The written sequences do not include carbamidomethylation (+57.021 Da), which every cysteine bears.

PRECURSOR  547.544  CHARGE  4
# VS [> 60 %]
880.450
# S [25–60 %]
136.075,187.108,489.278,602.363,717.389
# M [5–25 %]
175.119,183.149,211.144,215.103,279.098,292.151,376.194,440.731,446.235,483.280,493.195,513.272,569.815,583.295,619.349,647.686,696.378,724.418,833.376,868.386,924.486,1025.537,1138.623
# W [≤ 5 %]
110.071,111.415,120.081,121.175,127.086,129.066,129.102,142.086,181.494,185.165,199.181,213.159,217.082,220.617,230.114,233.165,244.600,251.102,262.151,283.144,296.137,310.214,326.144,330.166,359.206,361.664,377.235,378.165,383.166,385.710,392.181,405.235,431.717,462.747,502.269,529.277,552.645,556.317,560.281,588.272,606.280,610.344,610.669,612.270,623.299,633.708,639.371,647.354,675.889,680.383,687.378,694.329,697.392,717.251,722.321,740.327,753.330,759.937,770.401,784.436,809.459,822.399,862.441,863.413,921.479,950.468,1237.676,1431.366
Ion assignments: 175.12 y1; 359.21 y3; 446.24 y4; 583.30 y5; 292.15 y5++; 696.38 y6; 809.46 y7; 405.24 y7++; 924.49 y8; 462.75 y8++; 1025.54 y9; 513.27 y9++; 1138.62 y10; 569.82 y10++; 1237.68 y11; 619.35 y11++; 675.89 y12++; 724.42 y13++; 483.28 y13+++; 759.94 y14++; 552.65 y15+++; 610.67 y17+++; 129.07 b2; 230.11 b3; 740.33 b8; 950.47 b10; 283.14 y5-H2O++; 610.34 y11-H2O++; 326.14 b7-H2O++; 722.32 b8-H2O; 361.66 b8-H2O++; 296.14 int. SHA; 310.21 int. PLV; 330.17 int. LTD; 383.17 int. SSHA; 639.37 int. PLVLTD; 110.07 H immonium
Candidate sequences:
* GATQSSHAPLVLTDLLHSSPR (99%)
PTMs: none | Formula: C94H155N29O31 | Calculated mass: 2186.1444 Da | Intensity explained: 29% | Cleavages seen: 17 of 20 | Protein match: Uncharacterized protein (TGME49_213010, S8GRI2) | Protein positions: 64-84 | Stretches of unproven order: G1-A2, S19-P20
Probably mixed in: DVYDLLNSR [z=2] - 215.10 b2; 262.15 y2; 376.19 y3; 378.17 b3; 489.28 y4; 493.20 b4; 602.36 y5; 606.28 b5; 717.39 y6; 880.45 y7

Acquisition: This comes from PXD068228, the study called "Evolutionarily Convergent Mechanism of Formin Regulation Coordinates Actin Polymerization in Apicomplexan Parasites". organism=Toxoplasma gondii ME49. Recorded for this sample: strain: ME49; extract: in-gel tryptic digest. The digesting enzyme was trypsin. Spectra were acquired on Orbitrap Eclipse.